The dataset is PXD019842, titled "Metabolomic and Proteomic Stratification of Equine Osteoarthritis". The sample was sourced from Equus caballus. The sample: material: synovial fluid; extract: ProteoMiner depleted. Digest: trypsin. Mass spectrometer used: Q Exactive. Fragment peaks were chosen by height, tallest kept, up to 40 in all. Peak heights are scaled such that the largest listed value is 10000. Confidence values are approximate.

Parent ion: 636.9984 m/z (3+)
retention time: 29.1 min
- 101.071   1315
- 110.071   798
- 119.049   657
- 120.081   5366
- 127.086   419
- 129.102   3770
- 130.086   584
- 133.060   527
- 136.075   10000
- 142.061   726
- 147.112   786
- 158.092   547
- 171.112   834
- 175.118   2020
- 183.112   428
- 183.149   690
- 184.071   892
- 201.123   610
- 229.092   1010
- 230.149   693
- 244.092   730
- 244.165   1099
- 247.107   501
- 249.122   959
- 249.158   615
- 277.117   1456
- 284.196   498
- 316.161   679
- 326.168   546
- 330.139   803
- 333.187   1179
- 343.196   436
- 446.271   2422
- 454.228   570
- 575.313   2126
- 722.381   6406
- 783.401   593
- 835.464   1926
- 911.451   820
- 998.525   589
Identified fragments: y1 +R 175.118, y3 +SA 333.187, y4 +L 446.271, y5 +E 575.313, y6 +F 722.381, y7 +I 835.464, y8 +Y 998.525, b2 +[+57.0215]-GN 229.092, b3 +T 330.139, b7 783.401, b8 +Q 911.451, y1-NH3 158.092, y3-NH3 316.161, int LS-H2O 183.112, int LS 201.123, int TK 230.149, int DQ 244.092, int FE-CO 249.122, int FE 277.117, int PID 326.168, int PIDQ 454.228, imm(Q) 101.071, imm(F) 120.081, imm(Y) 136.075
Sequences that fit:
1) [+57.0215]-GNTKPIDQYIFELSAR [more likely than not, 75%]